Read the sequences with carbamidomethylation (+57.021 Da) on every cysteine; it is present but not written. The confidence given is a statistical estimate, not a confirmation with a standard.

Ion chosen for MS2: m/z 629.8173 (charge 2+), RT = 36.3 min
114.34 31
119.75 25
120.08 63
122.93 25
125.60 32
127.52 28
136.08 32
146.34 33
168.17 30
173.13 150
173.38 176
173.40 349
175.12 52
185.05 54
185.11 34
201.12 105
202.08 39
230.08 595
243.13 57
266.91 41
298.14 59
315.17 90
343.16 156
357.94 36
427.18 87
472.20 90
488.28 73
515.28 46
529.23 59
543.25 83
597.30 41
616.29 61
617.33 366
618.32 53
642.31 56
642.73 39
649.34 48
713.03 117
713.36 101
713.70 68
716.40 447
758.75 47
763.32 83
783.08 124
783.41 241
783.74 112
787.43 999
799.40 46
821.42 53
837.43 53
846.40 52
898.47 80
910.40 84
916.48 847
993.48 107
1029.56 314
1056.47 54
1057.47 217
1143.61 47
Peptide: N[Deamidated]NLEAVEEIAR [moderate, 80%]; or NN[Deamidated]LEAVEEIAR [very weak, 20%]
Same sequence; the site is what is uncertain.
Source protein: Ribonuclease G (rng, A0A0D8FY37) | Residues: 423-433 | Taxon: Ferrimicrobium acidiphilum
Fragment assignments (first sequence): y7 787.43, y8 916.48, b2 230.08, y6 716.40, y5 617.33, y9 1029.56, b3 343.16, a3 315.17, b4 472.20, b5 543.25, y8-H2O 898.47, y4 488.28, int LE 243.13, b6 642.31, y1 175.12, y10 1143.61, y9 2+ 515.28, a2 202.08

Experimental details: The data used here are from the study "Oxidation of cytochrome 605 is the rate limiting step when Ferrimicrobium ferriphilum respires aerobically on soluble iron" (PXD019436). Organism of origin: Ferrimicrobium acidiphilum DSM 19497. Experimental condition: run type: fraction series; strain: DSM 19497; material: cells; fraction: basic reverse phase fraction 03. The peptides come from proteins digested with trypsin. These are HCD spectra acquired on Orbitrap Fusion.